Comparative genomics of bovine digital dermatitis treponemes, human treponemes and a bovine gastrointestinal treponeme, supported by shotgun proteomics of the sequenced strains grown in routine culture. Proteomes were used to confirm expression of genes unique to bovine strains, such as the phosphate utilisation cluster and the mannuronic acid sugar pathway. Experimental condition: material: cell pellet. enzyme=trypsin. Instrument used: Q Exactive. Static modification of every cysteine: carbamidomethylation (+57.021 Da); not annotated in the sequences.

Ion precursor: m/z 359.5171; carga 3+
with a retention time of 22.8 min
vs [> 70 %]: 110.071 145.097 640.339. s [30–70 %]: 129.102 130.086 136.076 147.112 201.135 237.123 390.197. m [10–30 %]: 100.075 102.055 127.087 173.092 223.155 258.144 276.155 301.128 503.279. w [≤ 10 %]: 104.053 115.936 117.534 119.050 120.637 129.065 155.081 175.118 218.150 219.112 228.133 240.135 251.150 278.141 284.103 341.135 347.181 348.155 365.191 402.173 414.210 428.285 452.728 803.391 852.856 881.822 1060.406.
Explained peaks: 102.055 (imm(E)); 110.071 (imm(H)); 129.102 (y1-H2O); 130.086 (y1-NH3); 136.076 (imm(Y)); 145.097 (a2); 147.112 (y1); 155.081 (b2-H2O); 173.092 (b2); 223.155 (int(HI-CO)); 228.133 (int(IN)); 251.150 (int(HI)); 258.144 (y2-H2O); 276.155 (y2); 301.128 (int(YH)); 365.191 (int(HIN)); 390.197 (y3); 402.173 (int(TYH)); 414.210 (int(YHI)); 452.728 (y7++); 503.279 (y4); 640.339 (y5)
Shortlist:
* TATYHINEK (very high)
Monoisotopic mass: 1075.5298 Da
Precursor error: -0.3 ppm
Matched intensity: 76%
Bond coverage: 6 of 8
Stretches of unproven order: T1-A2, T3-Y4